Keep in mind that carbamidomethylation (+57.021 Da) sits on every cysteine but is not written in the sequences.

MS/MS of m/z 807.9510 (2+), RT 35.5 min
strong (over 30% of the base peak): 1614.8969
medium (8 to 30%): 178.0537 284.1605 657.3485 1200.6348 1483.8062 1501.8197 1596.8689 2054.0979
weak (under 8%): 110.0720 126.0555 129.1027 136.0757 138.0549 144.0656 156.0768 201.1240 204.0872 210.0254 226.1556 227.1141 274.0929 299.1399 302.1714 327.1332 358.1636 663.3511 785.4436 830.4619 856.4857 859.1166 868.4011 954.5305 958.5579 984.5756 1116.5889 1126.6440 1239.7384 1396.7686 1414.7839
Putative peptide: LSTLSEKAKPALEDL
Reliability: 99%
Modifications: none | Matched intensity: 65% | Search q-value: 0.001 | Neutral mass: 1613.887 Da | Order taken from the database: S5-E6, P10-A11, E13-D14
Peak assignments:
657.3485 → y6
785.4436 → y7 +K
856.4857 → y8 +A
984.5756 → y9 +K
1200.6348 → y11 +SE
1414.7839 → y13 +TL
1501.8197 → y14 +S
201.1240 → b2 +LS
302.1714 → b3 +T
830.4619 → b8
958.5579 → b9 +K
1126.6440 → b11 +PA
1239.7384 → b12 +L
1483.8062 → b14 +ED
358.1636 → y3-H2O
1396.7686 → y13-H2O
284.1605 → b3-H2O
1614.8969 → precursor

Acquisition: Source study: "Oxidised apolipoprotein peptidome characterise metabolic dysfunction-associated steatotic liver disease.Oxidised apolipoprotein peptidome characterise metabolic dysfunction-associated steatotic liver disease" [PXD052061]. Biological source: Homo sapiens. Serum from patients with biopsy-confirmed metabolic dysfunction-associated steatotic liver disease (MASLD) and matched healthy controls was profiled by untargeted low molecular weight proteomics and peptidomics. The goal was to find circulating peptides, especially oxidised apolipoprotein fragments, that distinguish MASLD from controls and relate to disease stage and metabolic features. Experimental condition: material: serum. Digestion protocol: none (no protease). Spectra were acquired on Q Exactive.